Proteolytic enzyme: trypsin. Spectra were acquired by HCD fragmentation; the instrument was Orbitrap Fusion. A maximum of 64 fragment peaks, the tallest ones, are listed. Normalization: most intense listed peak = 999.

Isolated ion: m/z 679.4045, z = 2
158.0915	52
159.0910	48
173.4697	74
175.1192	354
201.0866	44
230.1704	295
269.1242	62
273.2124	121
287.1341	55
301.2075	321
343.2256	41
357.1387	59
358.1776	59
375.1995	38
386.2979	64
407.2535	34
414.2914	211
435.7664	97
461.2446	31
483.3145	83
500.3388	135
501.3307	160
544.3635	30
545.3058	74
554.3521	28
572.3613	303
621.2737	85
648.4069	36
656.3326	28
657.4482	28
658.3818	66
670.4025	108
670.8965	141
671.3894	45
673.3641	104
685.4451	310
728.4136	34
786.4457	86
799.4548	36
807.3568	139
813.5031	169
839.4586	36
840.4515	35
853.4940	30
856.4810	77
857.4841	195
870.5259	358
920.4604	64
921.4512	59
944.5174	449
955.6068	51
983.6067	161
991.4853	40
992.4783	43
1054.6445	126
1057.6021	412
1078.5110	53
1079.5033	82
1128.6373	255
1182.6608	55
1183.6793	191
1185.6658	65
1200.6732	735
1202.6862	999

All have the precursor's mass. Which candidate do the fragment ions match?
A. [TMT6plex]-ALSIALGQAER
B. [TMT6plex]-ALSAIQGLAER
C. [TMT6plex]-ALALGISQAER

(B)
Matched b and y fragment ions: 13 for A, 17 for B and 9 for C.

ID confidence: 99%
Annotation: y9+ = 944.5174 | y10+ = 1057.6021 | b7+ = 870.5259 | y1+ = 175.1192 | b1+ = 301.2075 | b5+ = 685.4451 | b4+ = 572.3613 | intact tag = 230.1704 | b2+ = 414.2914 | y8+ = 857.4841 | b10+ = 1183.6793 | b6+ = 813.5031 | b8+ = 983.6067 | parent-NH3++ = 670.8965 | b9+ = 1054.6445 | a1+ = 273.2124 | parent-H2O++ = 670.4025 | y6+ = 673.3641 | y7+ = 786.4457 | b3-H2O+ = 483.3145 | y5+ = 545.3058 | a2+ = 386.2979 | y2-NH3+ = 287.1341 | y1-NH3+ = 158.0915 | internal-AE = 201.0866 | y3+ = 375.1995 | y8-NH3+ = 840.4515 | a4+ = 544.3635 | b7-NH3+ = 853.4940 | a5+ = 657.4482 | y6-NH3+ = 656.3326 | b4-H2O+ = 554.3521